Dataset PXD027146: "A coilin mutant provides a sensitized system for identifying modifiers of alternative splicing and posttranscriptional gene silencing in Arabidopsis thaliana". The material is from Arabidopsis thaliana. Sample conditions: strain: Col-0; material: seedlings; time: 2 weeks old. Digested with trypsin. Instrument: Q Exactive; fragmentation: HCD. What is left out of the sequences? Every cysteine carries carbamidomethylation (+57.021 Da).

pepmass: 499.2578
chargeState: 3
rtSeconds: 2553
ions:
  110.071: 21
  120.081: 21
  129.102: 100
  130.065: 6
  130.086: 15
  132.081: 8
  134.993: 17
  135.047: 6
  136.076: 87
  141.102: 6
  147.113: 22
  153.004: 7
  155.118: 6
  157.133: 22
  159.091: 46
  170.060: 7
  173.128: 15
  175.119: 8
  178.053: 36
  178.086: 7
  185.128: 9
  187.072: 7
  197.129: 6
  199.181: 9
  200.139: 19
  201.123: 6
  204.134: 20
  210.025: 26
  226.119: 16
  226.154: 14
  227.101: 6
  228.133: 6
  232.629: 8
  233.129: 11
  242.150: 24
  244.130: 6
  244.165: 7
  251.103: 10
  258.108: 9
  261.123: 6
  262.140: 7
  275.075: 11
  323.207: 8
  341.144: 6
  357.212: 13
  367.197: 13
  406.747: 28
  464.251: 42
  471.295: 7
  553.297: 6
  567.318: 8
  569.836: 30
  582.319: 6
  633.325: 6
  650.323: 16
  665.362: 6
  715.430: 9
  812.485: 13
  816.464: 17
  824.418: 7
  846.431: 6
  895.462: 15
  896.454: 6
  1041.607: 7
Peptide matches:
1) KDLPQTYWPYGK, confident
Modifications: none
Calculated mass: 1494.7507 Da
Backbone bonds with an ion: 8 of 11
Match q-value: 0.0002
Residues whose order the peaks leave open: K1-D2, P4-Q5, T6-Y7
Peaks accounted for:
  129.102 y1-18
  130.086 y1-17
  136.076 imm(Y)
  147.113 y1
  159.091 imm(W)
  204.134 y2
  226.119 b2-18
  227.101 b2-17
  232.629 y4(2+)
  244.130 b2
  357.212 b3
  367.197 y3
  464.251 y4
  582.319 b5
  650.323 y5
  665.362 b6-18
  846.431 b7